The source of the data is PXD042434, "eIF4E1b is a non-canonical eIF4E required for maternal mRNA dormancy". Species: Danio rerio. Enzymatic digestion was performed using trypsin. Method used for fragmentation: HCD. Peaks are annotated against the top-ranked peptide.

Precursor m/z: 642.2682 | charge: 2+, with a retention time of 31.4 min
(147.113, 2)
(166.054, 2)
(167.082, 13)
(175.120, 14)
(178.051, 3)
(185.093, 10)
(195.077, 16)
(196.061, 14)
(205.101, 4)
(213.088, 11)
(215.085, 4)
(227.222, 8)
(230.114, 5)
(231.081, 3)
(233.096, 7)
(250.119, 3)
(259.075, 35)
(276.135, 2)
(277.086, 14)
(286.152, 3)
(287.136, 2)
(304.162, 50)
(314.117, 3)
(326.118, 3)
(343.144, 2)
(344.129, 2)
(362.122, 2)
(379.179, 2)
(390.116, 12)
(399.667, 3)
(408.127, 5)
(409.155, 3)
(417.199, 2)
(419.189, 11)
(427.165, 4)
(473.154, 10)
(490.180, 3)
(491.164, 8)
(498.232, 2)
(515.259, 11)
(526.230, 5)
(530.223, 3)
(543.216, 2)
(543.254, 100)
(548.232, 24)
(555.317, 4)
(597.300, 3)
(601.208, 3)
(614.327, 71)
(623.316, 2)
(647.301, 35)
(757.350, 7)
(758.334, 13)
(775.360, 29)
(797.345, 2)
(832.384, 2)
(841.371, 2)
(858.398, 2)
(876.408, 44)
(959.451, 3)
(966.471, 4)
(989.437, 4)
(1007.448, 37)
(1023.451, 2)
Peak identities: y1 (175.120) | y2 (304.162) | y3 (419.189) | y4 (548.232) | y5 (647.301) | y6 (775.360) | y7 (876.408) | y8 (1007.448) | b2 (277.086) | b3 (408.127) | y2-H2O (286.152) | y2-NH3 (287.136) | y4-H2O (530.223) | y6-H2O (757.350) | y6-NH3 (758.334) | y6-H2O++ (379.179) | y7-H2O (858.398) | y8-H2O (989.437) | b2-CH4SO (213.088) | b2-H2O (259.075) | b3-CH4SO (344.129) | b3-H2O (390.116) | b4-H2O (491.164) | int(MT-CO) (205.101) | int(MT-H2O) (215.085) | int(TQ) (230.114) | int(MT) (233.096)
Call: EM(ox)MTQVEDER (confidence 99%)
Modified residues: oxidation on M2
Molecular formula: C49H82N14O22S2
Monoisotopic mass: 1282.5170 Da
Mass error: +3.8 ppm
Intensity explained: 54%
Cleavages seen: 8 of 9
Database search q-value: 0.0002
Protein match: Myosin-11a isoform X1 (myh11a, A0A8M9QFE6)
Position in protein: 1860-1869
Species: Danio rerio
Order not fixed by the main ion series: E1-M2